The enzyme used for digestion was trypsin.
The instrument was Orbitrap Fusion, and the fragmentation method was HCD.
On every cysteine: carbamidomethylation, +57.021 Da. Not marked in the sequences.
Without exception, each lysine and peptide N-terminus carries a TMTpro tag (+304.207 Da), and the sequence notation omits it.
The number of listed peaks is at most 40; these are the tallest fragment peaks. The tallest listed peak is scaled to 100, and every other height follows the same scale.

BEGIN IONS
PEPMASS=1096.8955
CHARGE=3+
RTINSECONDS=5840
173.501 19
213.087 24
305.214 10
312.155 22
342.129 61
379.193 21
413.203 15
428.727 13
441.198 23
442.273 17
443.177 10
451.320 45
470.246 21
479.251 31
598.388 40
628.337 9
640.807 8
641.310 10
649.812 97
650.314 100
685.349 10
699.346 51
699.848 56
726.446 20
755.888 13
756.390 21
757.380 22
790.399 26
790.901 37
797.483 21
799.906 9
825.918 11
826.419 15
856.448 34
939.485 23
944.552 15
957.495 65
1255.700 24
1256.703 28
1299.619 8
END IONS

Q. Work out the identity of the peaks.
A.
y1 451.320
y2 598.388
y3 726.446
y4 797.483
y5 944.552
y8 1255.700
b1 442.273
b3 628.337
b4 757.380
b4++ 379.193
b5 856.448
b5++ 428.727
b6 957.495
b6++ 479.251
b9++ 649.812
b10++ 699.346
b11++ 755.888
b6-H2O 939.485
b6-H2O++ 470.246
b9-H2O++ 640.807
b12-H2O++ 790.399
b13-H2O++ 825.918
int PD 213.087
int PDV 312.155
int PED 342.129
int PEDV 441.198
int TPED 443.177
int PEDVLS 641.310
whole tag 305.214
b9++ M+1 650.314
b10++ M+1 699.848
b11++ M+1 756.390
b12-H2O++ M+1 790.901
b13-H2O++ M+1 826.419
y8 M+1 1256.703

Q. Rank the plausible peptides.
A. HGEEVTPEDVLSAAMYPDVFAQFK (high)

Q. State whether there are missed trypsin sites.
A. Missed cleavages: none.

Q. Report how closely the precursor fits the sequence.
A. The mass error is -0.7 ppm, as the calculated m/z is 1096.8963.